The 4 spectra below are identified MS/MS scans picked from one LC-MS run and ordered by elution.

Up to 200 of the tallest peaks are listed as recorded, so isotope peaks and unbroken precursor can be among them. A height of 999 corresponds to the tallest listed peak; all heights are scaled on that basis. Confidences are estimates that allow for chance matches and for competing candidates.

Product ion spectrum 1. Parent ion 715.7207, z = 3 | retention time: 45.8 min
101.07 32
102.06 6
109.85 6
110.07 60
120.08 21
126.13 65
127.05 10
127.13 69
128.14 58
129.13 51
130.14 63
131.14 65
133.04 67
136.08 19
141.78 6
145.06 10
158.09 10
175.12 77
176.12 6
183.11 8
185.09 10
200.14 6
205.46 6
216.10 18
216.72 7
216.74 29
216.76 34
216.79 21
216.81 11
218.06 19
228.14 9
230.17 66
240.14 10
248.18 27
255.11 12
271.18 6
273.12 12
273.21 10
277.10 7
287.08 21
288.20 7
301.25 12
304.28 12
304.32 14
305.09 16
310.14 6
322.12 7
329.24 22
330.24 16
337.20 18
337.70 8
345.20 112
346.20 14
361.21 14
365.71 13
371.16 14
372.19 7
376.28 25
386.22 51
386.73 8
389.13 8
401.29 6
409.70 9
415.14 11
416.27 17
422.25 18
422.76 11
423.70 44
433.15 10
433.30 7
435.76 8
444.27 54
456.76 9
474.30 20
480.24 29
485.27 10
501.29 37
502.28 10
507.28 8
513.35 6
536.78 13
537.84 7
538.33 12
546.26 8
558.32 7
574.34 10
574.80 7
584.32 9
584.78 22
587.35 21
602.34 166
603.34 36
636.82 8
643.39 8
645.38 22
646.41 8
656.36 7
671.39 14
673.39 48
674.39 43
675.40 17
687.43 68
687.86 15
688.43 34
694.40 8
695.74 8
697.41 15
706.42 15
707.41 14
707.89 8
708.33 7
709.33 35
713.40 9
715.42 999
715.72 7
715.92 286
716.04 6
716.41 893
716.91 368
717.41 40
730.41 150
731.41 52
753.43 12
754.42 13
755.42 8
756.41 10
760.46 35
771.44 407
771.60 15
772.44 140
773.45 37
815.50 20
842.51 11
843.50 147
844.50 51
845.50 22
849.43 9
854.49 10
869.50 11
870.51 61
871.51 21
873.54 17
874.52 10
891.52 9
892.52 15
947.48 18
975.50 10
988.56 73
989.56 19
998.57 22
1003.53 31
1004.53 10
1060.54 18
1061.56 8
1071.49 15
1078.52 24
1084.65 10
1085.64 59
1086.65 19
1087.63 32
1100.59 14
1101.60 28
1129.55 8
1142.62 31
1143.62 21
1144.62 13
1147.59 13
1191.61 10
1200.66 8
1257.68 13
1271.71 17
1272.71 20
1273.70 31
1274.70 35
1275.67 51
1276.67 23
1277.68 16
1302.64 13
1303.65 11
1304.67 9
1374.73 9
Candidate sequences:
- [TMT6plex]-MLQAGLC[Carbamidomethyl]GSQVPSGEILR (almost certain, 99%)
Matched intensity: 37%
Bond coverage: 15 of 17
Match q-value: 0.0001
Ions assigned: 771.44 is y7 | 602.34 is b3 | 730.41 is b5 | 843.50 is b6 | 772.44 is y7 isotope | 175.12 is y1 | 127.13 is reporter | 133.04 is C(cam) immonium | 230.17 is cleaved tag | 126.13 is reporter | 131.14 is reporter | 130.14 is reporter | 870.51 is y8 | 128.14 is reporter | 731.41 is b5 isotope | 386.22 is y7++ | 1275.67 is b10 | 844.50 is b6 isotope | 129.13 is reporter | 673.39 is b4 | 773.45 is y7 2nd isotope | 603.34 is b3 isotope | 101.07 is Q immonium | 1003.53 is b7 | 1142.62 is y11 | 1276.67 is b10 isotope | 998.57 is y9 | 845.50 is b6 2nd isotope | 1143.62 is y11 isotope | 871.51 is y8 isotope | 587.35 is y5 | 287.08 is int C[Carbamidomethyl]GS-H2O | 474.30 is b2 | 815.50 is a6 | 218.06 is int C[Carbamidomethyl]G | 1060.54 is b8 | 216.10 is int SQ | 1277.68 is b10 2nd isotope | 305.09 is int C[Carbamidomethyl]GS | 361.21 is b1 | 371.16 is int PSGE | 1147.59 is b9 | 1302.64 is y12 | 1144.62 is y11 2nd isotope | 754.42 is y7-NH3 | 255.11 is int GSQ-H2O | 753.43 is y7-H2O | 273.12 is int GSQ | 1303.65 is y12 isotope | 127.05 is int GS-H2O | 433.15 is int C[Carbamidomethyl]GSQ | 145.06 is int GS | 1004.53 is b7 isotope | 185.09 is int PS | 158.09 is y1-NH3 | 1374.73 is b11 | 713.40 is b5-NH3 | 228.14 is int QV | 1129.55 is b9-H2O | 755.42 is y7-NH3 isotope | 435.76 is y8++ | 656.36 is b4-NH3 | 288.20 is y2 | 200.14 is int QV-CO | 176.12 is y1 isotope | 401.29 is y3 | 271.18 is y2-NH3 | 102.06 is E immonium

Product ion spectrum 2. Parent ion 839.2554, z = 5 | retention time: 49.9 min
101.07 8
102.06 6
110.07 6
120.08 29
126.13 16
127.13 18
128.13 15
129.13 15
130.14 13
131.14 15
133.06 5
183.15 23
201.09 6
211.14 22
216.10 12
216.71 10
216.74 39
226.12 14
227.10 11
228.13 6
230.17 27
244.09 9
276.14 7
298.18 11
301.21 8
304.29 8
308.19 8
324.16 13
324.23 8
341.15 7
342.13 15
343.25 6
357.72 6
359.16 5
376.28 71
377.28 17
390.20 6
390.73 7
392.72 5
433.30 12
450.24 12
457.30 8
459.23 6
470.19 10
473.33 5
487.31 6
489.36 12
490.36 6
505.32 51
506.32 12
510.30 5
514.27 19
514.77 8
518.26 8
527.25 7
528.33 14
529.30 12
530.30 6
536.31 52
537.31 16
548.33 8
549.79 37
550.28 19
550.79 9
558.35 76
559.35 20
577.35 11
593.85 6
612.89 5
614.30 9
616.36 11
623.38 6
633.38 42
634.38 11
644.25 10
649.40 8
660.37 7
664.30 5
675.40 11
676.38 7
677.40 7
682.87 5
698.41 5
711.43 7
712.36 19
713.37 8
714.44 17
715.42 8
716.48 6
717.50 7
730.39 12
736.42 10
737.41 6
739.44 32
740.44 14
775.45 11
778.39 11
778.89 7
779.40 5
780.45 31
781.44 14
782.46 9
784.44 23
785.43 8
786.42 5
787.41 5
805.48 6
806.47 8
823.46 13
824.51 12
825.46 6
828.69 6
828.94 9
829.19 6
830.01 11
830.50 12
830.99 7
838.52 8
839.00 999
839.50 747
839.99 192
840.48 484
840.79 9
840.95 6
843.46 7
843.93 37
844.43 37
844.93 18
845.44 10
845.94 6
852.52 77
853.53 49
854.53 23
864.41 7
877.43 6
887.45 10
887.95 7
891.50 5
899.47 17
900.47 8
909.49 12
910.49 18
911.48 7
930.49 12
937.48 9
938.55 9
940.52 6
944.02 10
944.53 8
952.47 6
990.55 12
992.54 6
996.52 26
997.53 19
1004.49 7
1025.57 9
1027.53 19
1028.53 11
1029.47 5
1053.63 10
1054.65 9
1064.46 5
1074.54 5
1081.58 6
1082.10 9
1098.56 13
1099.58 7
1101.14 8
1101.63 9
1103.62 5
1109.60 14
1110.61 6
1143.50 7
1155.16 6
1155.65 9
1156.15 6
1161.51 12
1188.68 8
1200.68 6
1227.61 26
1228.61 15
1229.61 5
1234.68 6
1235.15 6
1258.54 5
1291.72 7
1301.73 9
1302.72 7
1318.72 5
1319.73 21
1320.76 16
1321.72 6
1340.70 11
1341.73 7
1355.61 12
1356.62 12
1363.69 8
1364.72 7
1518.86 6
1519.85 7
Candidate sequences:
- [TMT6plex]-LSQPEDQAEINTGSALFIDK[TMT6plex]EQPILSEFQEK[TMT6plex] (almost certain, 99%)
Matched intensity: 18%
Bond coverage: 17 of 30
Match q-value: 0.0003
Ions assigned: 558.35 is b3 | 376.28 is y1 | 505.32 is y2 | 633.38 is y3 | 780.45 is y4 | 120.08 is F immonium | 230.17 is cleaved tag | 1227.61 is b9 | 996.52 is y6 | 784.44 is b5 | 1319.73 is y9 | 559.35 is b3 isotope | 997.53 is y6 isotope | 1027.53 is b7 | 127.13 is reporter | 899.47 is b6 | 377.28 is y1 isotope | 126.13 is reporter | 128.13 is reporter | 1228.61 is b9 isotope | 131.14 is reporter | 129.13 is reporter | 342.13 is int PED | 1109.60 is y7 | 130.14 is reporter | 1098.56 is b8 | 730.39 is int DK[TMT6plex]EQ | 909.49 is y5 | 216.10 is int GSA | 506.32 is y2 isotope | 634.38 is y3 isotope | 616.36 is y3-NH3 | 1340.70 is b10 | 1028.53 is b7 isotope | 470.19 is int QPED | 1301.73 is y9-H2O | 324.23 is int PIL | 101.07 is Q immonium | 715.42 is int IDK[TMT6plex]E | 308.19 is y3-H2O++ | 900.47 is b6 isotope | 390.73 is y4++ | 1364.72 is b21-NH3++ | 660.37 is y9++ | 1155.16 is y15++ | 1110.61 is y7 isotope | 102.06 is E immonium | 343.25 is b1 | 487.31 is y2-H2O | 1229.61 is b9 2nd isotope
Probably co-isolated: [TMT6plex]-APMPLLPPPPPPEPQSSEDPISPPEPQDLSSSIC[Carbamidomethyl]K[TMT6plex], 5+, precursor 838.84. Ions: 529.30 is b3 | 536.31 is y2 | 736.42 is y4 | 739.44 is b5 | 823.46 is y5 | 852.52 is b6 | 910.49 is y6

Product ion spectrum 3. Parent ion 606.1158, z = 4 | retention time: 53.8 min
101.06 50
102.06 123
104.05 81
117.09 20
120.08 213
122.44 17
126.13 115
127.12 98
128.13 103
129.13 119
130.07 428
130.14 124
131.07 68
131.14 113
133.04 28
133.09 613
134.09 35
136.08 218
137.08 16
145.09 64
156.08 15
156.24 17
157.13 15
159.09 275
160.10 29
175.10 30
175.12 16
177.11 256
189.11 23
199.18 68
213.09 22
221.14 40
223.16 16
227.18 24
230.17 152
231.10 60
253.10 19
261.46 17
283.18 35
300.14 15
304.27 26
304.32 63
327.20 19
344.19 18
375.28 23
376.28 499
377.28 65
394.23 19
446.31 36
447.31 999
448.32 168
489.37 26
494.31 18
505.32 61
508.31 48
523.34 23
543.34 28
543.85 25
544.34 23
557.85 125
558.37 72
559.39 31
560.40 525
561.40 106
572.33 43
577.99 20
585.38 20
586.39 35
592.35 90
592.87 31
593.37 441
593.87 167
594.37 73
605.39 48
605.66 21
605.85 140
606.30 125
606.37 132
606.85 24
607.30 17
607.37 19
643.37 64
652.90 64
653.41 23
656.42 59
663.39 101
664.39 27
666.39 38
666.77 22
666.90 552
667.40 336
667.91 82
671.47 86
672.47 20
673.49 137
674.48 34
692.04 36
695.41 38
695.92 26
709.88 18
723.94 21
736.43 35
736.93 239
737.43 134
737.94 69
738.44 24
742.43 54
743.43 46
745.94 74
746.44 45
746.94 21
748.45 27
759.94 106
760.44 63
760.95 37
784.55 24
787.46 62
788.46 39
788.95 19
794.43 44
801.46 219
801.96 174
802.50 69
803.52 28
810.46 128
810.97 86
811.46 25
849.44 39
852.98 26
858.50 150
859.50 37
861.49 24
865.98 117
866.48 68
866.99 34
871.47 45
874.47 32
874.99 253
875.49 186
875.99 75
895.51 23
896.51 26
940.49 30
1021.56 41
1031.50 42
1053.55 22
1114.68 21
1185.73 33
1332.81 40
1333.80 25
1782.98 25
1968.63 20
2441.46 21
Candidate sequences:
- [TMT6plex]-LK[TMT6plex]GEEVAFWTELLAK[TMT6plex] (almost certain, 99%)
Matched intensity: 57%
Bond coverage: 10 of 14
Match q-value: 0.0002
Ions assigned: 447.31 is y2 | 666.90 is b8++ | 560.40 is y3 | 376.28 is y1 | 593.37 is b7++ | 667.40 is b8++ isotope | 159.09 is W immonium | 874.99 is b11++ | 801.46 is b10-H2O++ | 120.08 is F immonium | 875.49 is b11++ isotope | 801.96 is b10-H2O++ isotope | 448.32 is y2 isotope | 593.87 is b7++ isotope | 230.17 is cleaved tag | 673.49 is y4 | 810.46 is b10++ | 557.85 is b6++ | 130.14 is reporter | 102.06 is E immonium | 129.13 is reporter | 865.98 is b11-H2O++ | 126.13 is reporter | 131.14 is reporter | 759.94 is b9++ | 561.40 is y3 isotope | 128.13 is reporter | 127.12 is reporter | 810.97 is b10++ isotope | 667.91 is b8++ 2nd isotope | 875.99 is b11++ 2nd isotope | 594.37 is b7++ 2nd isotope | 866.48 is b11-H2O++ isotope | 199.18 is int LL-CO | 377.28 is y1 isotope | 760.44 is b9++ isotope | 231.10 is int TE | 508.31 is b5++ | 1332.81 is b8 | 695.41 is y10-NH3++ | 760.95 is b9++ 2nd isotope | 866.99 is b11-H2O++ 2nd isotope | 674.48 is y4 isotope | 1185.73 is b7 | 160.10 is W immonium isotope | 811.46 is b10++ 2nd isotope | 227.18 is int LL | 213.09 is int TE-H2O | 1114.68 is b6

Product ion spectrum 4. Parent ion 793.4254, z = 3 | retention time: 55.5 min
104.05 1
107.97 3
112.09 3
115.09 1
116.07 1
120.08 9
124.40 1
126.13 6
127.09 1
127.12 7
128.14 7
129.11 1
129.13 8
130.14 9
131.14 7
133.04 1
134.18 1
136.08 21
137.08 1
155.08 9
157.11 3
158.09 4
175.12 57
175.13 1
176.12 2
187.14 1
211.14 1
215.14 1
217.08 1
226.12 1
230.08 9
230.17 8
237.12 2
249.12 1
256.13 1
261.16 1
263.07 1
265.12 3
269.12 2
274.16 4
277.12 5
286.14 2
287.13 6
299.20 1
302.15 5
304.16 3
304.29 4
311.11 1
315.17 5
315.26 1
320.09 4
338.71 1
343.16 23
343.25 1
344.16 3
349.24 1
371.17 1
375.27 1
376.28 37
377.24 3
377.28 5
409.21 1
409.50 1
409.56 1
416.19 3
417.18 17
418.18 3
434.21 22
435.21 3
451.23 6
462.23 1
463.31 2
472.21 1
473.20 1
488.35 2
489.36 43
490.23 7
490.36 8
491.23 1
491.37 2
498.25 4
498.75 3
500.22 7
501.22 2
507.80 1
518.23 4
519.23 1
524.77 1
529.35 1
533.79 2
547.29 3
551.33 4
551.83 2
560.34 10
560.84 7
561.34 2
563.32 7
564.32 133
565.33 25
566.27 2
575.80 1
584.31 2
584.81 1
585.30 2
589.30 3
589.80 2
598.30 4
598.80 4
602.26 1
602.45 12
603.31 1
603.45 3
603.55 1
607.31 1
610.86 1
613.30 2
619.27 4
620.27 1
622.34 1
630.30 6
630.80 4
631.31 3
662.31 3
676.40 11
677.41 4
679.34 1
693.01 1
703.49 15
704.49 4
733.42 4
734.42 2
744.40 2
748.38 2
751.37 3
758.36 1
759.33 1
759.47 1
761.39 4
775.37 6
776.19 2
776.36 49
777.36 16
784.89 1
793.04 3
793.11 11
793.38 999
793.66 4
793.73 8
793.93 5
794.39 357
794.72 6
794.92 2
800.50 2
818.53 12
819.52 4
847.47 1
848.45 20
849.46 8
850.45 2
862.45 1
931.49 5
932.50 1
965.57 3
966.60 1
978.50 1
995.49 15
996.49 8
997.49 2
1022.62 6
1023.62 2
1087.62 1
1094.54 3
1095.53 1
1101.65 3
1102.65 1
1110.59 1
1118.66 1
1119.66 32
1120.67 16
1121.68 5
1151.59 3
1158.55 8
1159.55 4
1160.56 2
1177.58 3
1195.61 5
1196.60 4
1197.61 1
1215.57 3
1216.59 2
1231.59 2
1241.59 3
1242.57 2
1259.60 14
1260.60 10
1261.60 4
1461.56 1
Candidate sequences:
- [TMT6plex]-FWLGDM[Oxidation]YTPGFDTLLK[TMT6plex] (almost certain, 99%)
Matched intensity: 20%
Bond coverage: 14 of 15
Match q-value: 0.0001
Ions assigned: 489.36 is y2 | 376.28 is y1 | 1119.66 is y8 | 136.08 is Y immonium | 848.45 is b5 | 417.18 is int PGFD | 1120.67 is y8 isotope | 995.49 is b6 | 703.49 is y4 | 1259.60 is b8 | 602.45 is y3 | 818.53 is y5 | 676.40 is b3 | 1260.60 is b8 isotope | 560.34 is y8++ | 130.14 is reporter | 120.08 is F immonium | 849.46 is b5 isotope | 996.49 is b6 isotope | 490.36 is y2 isotope | 230.17 is cleaved tag | 129.13 is reporter | 1158.55 is b7 | 128.14 is reporter | 560.84 is y8++ isotope | 127.12 is reporter | 131.14 is reporter | 563.32 is b2 | 126.13 is reporter | 1022.62 is y7 | 302.15 is int PGF | 1195.61 is b8-CH4SO | 931.49 is b6-CH4SO | 1261.60 is b8 2nd isotope | 320.09 is int GDM[Oxidation] | 551.33 is y8-H2O++ | 677.41 is b3 isotope | 518.23 is int PGFDT | 1159.55 is b7 isotope | 733.42 is b4 | 603.45 is y3 isotope | 631.31 is int PGFDTL | 377.24 is b1 | 1241.59 is b8-H2O | 1101.65 is y8-H2O | 418.18 is int PGFD isotope | 997.49 is b6 2nd isotope | 1160.56 is b7 2nd isotope | 850.45 is b5 2nd isotope | 734.42 is b4 isotope | 800.50 is y5-H2O | 561.34 is y8++ 2nd isotope | 286.14 is int LGD | 551.83 is y8-H2O++ isotope | 1023.62 is y7 isotope | 491.37 is y2 2nd isotope | 137.08 is Y immonium isotope | 349.24 is a1 | 1102.65 is y8-H2O isotope | 610.86 is y9++ | 256.13 is int TPG | 519.23 is int PGFDT isotope | 932.50 is b6-CH4SO isotope | 104.05 is M immonium

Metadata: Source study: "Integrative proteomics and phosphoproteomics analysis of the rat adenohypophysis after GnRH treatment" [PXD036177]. organism=Rattus norvegicus. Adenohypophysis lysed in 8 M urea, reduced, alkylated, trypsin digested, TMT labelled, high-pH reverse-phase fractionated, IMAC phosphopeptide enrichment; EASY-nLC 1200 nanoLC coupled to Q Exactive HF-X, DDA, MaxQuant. Recorded for this sample: material: adenohypophysis; multiplexed conditions: negative control and GnRH (gonadorelin) treated. Protease: trypsin. The peptide ions were fragmented by HCD.